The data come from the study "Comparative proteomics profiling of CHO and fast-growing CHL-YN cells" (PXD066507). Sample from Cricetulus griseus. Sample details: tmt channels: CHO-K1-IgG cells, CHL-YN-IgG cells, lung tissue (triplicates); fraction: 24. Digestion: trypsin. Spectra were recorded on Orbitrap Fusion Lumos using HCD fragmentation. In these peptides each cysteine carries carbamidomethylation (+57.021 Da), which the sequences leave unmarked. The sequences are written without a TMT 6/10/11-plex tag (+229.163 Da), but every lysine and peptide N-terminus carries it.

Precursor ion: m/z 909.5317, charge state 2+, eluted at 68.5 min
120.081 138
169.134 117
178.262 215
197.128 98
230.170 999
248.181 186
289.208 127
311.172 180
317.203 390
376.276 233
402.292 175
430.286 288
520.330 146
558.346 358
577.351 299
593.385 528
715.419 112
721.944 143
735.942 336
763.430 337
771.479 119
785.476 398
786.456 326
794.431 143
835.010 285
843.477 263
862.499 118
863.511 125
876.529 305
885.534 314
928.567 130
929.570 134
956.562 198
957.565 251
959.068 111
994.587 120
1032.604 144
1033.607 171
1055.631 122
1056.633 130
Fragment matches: 230.17 (intact tag) | 289.21 (a(1)) | 317.20 (b(1)) | 376.28 (y(1)) | 402.29 (a(2)) | 430.29 (b(2)) | 520.33 (y(3)) | 558.35 (b(3)) | 577.35 (y(4)) | 763.43 (y(5)) | 786.46 (b(5)) | 843.48 (b(6)) | 862.50 (y(6)) | 928.57 (a(7)) | 929.57 (a(7) M+1) | 956.56 (b(7)) | 957.57 (y(7)-H2O) | 1032.60 (y(8)) | 1033.61 (y(8) M+1) | 1055.63 (b(8)) | 1056.63 (b(8) M+1)
Hits:
1. SIQLDGLVWGGSK, 0.99
Chemical formula: C77[13C]8H138N18[15N]2O23 | Bonds covered: 10 of 12 | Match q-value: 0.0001 | Neutral mass: 1817.049 Da | Stretches of unproven order: L4-D5, G11-S12